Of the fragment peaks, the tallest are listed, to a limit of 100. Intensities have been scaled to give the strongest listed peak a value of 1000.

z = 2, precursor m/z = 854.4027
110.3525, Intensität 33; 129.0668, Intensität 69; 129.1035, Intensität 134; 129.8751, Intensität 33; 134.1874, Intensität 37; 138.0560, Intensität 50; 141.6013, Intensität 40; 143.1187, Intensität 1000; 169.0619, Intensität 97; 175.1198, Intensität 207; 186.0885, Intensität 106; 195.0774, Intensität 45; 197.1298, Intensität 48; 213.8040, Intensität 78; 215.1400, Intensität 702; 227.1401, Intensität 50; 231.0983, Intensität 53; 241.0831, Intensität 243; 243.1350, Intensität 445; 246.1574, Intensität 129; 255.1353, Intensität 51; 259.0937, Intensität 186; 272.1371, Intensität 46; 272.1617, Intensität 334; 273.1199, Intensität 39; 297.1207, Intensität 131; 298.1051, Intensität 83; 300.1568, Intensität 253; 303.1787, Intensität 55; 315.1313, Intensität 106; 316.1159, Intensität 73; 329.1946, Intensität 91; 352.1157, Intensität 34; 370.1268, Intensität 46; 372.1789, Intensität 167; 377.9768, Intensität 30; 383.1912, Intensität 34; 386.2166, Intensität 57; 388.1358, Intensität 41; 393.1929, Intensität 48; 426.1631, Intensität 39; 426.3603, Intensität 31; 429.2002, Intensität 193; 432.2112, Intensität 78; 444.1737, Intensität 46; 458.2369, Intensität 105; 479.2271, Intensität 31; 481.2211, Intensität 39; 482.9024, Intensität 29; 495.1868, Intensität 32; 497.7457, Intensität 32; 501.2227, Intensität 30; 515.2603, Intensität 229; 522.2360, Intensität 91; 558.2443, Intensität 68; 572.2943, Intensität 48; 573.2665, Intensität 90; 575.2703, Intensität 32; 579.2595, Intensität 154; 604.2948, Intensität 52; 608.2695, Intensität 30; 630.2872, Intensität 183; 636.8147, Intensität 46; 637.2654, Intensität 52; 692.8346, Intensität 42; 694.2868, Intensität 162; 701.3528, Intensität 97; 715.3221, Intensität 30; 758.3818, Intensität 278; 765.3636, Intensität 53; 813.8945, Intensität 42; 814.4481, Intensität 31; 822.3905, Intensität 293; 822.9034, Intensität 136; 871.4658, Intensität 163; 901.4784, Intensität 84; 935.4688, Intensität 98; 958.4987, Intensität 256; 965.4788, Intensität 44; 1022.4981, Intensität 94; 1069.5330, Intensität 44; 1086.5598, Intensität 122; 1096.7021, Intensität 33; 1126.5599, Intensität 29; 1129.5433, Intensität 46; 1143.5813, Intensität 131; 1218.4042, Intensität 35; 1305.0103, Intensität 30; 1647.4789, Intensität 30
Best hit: LEEEGQSLKDE(+57.02)M(+15.99)AR, probability 0.70
Neutral mass: 1706.791 Da
Fragment assignments:
y1+: 175.1198
a2+: 215.1400
b2+: 243.1350
y2+: 246.1574
int. GQS: 273.1199
int. EGQ-H2O: 297.1207
int. EEG-H2O: 298.1051
int. EGQ: 315.1313
int. EEG: 316.1159
y3-CH4SO+: 329.1946
int. EEE-H2O: 370.1268
b3+: 372.1789
int. EEE: 388.1358
y3+: 393.1929
int. EEGQ: 444.1737
b4+: 501.2227
y4-CH4SO+: 515.2603
b5+: 558.2443
y10-CH4SO++: 572.2943
y4+: 579.2595
y10++: 604.2948
y5-CH4SO+: 630.2872
y5+: 694.2868
y6-CH4SO+: 758.3818
y6+: 822.3905
y7-CH4SO+: 871.4658
y7+: 935.4688
y8-CH4SO+: 958.4987
y8+: 1022.4981
y9-CH4SO+: 1086.5598
b10+: 1129.5433
y10-CH4SO+: 1143.5813

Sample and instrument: The material is from Homo sapiens. Sample details: material: post-mortem brain sections (striatum and midbrain, pooled); extract: streptavidin bead capture of BAR-biotinylated proteins. Protease: trypsin. Precursors were fragmented using HCD; instrument: Orbitrap Fusion.